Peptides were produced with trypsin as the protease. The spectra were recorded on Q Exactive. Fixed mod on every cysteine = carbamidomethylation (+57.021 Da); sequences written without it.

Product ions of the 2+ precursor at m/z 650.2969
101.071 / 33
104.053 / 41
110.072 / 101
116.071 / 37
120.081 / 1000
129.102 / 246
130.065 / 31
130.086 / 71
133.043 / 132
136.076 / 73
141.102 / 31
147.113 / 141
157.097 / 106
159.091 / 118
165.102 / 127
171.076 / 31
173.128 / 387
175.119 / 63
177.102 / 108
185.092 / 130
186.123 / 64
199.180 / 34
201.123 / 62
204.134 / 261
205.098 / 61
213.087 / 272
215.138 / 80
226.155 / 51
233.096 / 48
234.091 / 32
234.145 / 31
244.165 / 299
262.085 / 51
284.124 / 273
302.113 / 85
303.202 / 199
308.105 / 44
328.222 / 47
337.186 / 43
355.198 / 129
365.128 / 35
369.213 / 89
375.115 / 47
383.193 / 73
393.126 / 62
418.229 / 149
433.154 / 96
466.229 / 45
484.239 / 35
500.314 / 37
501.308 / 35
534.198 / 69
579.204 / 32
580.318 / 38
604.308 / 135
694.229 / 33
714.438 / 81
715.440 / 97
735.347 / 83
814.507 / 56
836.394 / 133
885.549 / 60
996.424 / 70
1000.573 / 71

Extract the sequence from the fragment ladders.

Precursor (2+) at m/z 650.2969: neutral mass 1298.579 Da.

The y series goes from the C-terminus, and its starting value is water plus a proton (19.018):
y1 147.113: +128.095 = K
y2 204.134: +57.021 = G
y3 303.202: +99.068 = V
y4 418.229: +115.027 = D
y5 604.308: +186.079 = W
y6 735.347: +131.039 = M
y7 836.394: +101.047 = T
y8 996.424: +160.030 = C(+57.02)
Step from the last y ion to MH+: 303.16 = a mass that would fit F + R

So far the sequence reads [303.16]CTMWDVGK, with masses in place of the unread parts.

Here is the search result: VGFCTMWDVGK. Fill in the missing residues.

303.16 Da is VGF, whose residues add up to 303.158.
Calculated mass 1298.579 Da; observed 1298.579 Da.

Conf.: near certain
Ions assigned:
120.081: imm F
204.134: y2
129.102: a2
303.202: y3
418.229: y4
147.113: y1
604.308: y5
836.394: y7
133.043: imm C(cam)
159.091: imm W
177.102: int. GF-CO
157.097: b2
433.154: int. MWD
302.113: int. WD
735.347: y6
130.086: y1-NH3
996.424: y8
534.198: int. TMWD
186.123: y2-H2O
393.126: int. CTM
205.098: int. GF
262.085: int. CT
233.096: int. TM
375.115: int. CTM-H2O
308.105: int. FC
104.053: imm M
365.128: int. GFC
579.204: int. CTMW
234.091: int. CT-CO